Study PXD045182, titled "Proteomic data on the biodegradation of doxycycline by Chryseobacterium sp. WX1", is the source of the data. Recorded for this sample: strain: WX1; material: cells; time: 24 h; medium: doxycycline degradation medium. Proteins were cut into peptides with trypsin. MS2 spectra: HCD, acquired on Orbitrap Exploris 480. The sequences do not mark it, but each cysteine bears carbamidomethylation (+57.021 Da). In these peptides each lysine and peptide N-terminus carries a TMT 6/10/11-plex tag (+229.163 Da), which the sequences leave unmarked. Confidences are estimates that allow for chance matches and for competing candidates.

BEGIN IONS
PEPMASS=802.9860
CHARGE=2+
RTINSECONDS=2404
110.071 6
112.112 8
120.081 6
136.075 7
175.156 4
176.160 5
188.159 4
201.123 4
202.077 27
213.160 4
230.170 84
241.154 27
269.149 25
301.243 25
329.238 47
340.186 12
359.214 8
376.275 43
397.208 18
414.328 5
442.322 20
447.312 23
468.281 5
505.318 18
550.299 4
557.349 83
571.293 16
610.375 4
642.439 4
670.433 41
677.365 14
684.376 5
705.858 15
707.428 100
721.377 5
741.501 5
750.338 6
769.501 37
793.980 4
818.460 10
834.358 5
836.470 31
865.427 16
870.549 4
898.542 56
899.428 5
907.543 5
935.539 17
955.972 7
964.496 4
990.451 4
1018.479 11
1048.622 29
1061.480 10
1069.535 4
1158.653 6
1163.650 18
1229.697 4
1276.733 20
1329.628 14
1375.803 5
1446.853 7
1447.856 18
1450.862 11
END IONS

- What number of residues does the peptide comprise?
  10 amino acid residues.

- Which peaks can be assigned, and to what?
  y1 +K at 376.275; y2 +A at 447.312; y3 +Y at 610.375; y4 +P at 707.428; y5 +E at 836.470; y6 +V at 935.539; y7 +L at 1048.622; y8 +D at 1163.650; y9 +I at 1276.733; b1 +V at 329.238; b2 +I at 442.322; b3 +D at 557.349; b4 +L at 670.433; b5 +V at 769.501; b6 +E at 898.542; b8 +PY at 1158.653; b9 +A at 1229.697; y5-H2O at 818.460; a1 at 301.243; a2 at 414.328; a4 at 642.439; a6 at 870.549; prec-H2O 2+ at 793.980; internal LV at 213.160; imm. Y at 136.075; whole tag at 230.170

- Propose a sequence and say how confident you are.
  VIDLVEPYAK
Est. probability: 99%